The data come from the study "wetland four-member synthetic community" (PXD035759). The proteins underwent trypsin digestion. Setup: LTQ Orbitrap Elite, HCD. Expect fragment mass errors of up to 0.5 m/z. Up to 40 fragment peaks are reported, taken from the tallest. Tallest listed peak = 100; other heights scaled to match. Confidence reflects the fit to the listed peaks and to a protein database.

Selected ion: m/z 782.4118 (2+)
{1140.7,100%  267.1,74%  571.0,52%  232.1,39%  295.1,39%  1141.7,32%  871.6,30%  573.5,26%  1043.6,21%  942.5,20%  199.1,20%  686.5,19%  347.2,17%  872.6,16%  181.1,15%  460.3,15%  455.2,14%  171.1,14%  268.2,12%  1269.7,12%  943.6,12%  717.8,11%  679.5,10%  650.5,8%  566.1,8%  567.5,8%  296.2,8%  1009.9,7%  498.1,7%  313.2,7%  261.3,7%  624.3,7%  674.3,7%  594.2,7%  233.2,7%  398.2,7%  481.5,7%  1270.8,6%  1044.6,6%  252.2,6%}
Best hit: FFEPTAGQILIDGR [0.99]
Error: -0.2 ppm
Bond coverage: 10 of 13
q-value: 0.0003
Protein: ABC transporter related (Ccel_1770, B8I2X8)
Location: 411-424
Species: Ruminiclostridium cellulolyticum
Precursor neutral mass: 1562.809 Da
Interpreted peaks:
y2	232.1
y3	347.2
y4	460.3
y5	573.5
y6	686.5
y8	871.6
y9	942.5
y10	1043.6
y11	1140.7
y11^2+	571.0
y12	1269.7
b2	295.1
a2	267.1
a5	594.2
y8 13C	872.6
y9 13C	943.6
y10 13C	1044.6
y11 13C	1141.7
y12 13C	1270.8